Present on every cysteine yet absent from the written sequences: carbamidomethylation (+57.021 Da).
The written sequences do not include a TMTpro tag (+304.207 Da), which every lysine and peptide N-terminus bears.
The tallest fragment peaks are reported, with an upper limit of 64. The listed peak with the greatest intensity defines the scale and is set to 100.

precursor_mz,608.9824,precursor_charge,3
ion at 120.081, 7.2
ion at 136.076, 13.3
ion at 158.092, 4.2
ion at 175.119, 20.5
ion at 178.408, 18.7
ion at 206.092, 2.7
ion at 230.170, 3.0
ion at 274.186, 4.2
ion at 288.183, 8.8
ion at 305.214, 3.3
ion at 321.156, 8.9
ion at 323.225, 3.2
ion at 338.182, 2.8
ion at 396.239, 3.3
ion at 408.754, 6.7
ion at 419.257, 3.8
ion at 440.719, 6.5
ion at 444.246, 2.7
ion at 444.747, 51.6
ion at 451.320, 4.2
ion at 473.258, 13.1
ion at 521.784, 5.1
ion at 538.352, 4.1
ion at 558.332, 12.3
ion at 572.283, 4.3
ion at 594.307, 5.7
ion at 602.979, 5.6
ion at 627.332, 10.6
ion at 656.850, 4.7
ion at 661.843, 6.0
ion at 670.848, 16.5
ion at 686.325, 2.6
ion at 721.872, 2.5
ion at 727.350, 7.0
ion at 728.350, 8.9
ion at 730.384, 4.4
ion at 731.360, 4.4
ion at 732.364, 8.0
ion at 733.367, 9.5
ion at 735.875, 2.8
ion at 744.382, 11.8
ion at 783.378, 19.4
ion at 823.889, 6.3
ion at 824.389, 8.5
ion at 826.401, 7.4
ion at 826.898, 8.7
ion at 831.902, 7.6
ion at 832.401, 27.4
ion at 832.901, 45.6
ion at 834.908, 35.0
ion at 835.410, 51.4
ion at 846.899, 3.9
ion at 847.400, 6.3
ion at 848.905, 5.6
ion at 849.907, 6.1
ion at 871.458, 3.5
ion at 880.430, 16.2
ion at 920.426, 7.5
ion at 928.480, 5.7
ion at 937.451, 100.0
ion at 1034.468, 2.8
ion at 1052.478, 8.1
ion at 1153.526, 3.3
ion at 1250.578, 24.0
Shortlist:
* NRPTDGPPNSFYR - 99%
Modified residues: only the fixed ones | Mass error: +0.8 ppm | Share of listed intensity explained: 56% | Bonds covered: 12 of 12 | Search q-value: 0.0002 | Protein match: F-box/WD repeat-containing protein 11 (FBXW11, Q9UKB1) | Residues: 194-206 | Order not shown by the fragments: none
What each peak is:
ion	m/z
immonium F	120.081
immonium Y	136.076
y1-NH3	158.092
y1	175.119
b2++	288.183
intact tag	305.214
y2-NH3	321.156
y2	338.182
b1	419.257
y7++	440.719
b5++	444.747
b6++	473.258
b7++	521.784
b2-NH3	558.332
y4	572.283
precursor-H2O+++	602.979
b9++	627.332
b10-H2O++	661.843
b10++	670.848
y5	686.325
b11-NH3++	735.875
b11++	744.382
y6	783.378
b5-NH3	871.458
y7	880.430
y8-NH3	920.426
b6-NH3	928.480
y8	937.451
y9-H2O	1034.468
y9	1052.478
y10	1153.526
y11	1250.578

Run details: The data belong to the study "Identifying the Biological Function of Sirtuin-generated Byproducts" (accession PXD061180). Species: Homo sapiens. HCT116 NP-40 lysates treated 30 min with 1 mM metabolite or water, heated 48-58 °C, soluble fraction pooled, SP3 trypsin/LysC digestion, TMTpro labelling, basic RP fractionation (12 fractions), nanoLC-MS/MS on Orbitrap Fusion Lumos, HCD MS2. Sample conditions: strain: HCT116; material: cell lysate; extract: soluble fraction after 48-58 °C heat gradient; multiplexed treatments: water control, O-acetyl-ADP-ribose, ADP-ribose, nicotinamide, NAD, AMP (1 mM each). Digested with trypsin. Precursors were fragmented using HCD; instrument: Orbitrap Fusion Lumos.